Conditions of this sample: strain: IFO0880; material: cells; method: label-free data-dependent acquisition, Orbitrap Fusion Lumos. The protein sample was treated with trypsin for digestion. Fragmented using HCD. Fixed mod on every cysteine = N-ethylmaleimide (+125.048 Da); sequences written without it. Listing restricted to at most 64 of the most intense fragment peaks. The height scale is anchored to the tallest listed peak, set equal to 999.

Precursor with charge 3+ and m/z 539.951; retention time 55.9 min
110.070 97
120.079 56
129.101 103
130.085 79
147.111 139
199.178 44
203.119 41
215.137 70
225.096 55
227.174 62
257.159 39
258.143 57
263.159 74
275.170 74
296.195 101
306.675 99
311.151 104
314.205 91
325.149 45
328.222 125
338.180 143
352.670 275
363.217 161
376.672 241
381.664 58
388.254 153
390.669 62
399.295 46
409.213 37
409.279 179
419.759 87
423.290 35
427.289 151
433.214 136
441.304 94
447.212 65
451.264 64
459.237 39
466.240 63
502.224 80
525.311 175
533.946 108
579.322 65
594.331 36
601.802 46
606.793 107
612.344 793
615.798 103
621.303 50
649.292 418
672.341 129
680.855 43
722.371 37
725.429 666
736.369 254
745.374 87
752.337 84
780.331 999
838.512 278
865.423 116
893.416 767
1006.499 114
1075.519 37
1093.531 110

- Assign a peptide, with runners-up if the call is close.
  {"TERDFMLLSHLQK": 0.99}

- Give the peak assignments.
  b6 = 780.331 | y5 = 612.344 | b7 = 893.416 | y6 = 725.429 | b5 = 649.292 | y7 = 838.512 | b12²⁺ = 736.369 | y4 = 525.311 | y6²⁺ = 363.217 | y3 = 388.254 | internal LSH = 338.180 | y1 = 147.111 | b11²⁺ = 672.341 | a7 = 865.423 | b8 = 1006.499 | b9 = 1093.531 | parent-H2O³⁺ = 533.946 | b10-H2O²⁺ = 606.793 | y1-H2O = 129.101 | b10²⁺ = 615.798 | internal LLS-H2O = 296.195 | y5²⁺ = 306.675 | H immonium = 110.070 | internal LLS = 314.205 | y7²⁺ = 419.759 | a6 = 752.337 | b4 = 502.224 | y1-NH3 = 130.085 | y4²⁺ = 263.159 | y2 = 275.170 | b7²⁺ = 447.212 | internal LLSH = 451.264 | internal SHLQ = 466.240 | internal LL = 227.174 | b6²⁺ = 390.669 | b6-H2O²⁺ = 381.664 | y2-NH3 = 258.143 | F immonium = 120.079 | internal SH = 225.096 | b5²⁺ = 325.149 | internal LL-CO = 199.178 | y2-H2O = 257.159 | b9-H2O = 1075.519 | y5-H2O = 594.331

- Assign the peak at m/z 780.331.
  Peak at m/z 780.331, assigned b6: the first 6 residues (TERDFM), charge 1+.

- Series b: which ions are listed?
  b4, b5, b6, b7, b8, b9, b10, b11 and b12.

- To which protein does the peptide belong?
  Nucleolar protein 2 (FGENESH: predicted gene_17.93, A0A0K3CP38, Rhodotorula toruloides), residues 561 to 573; the same sequence is also encoded elsewhere (other genes: 3).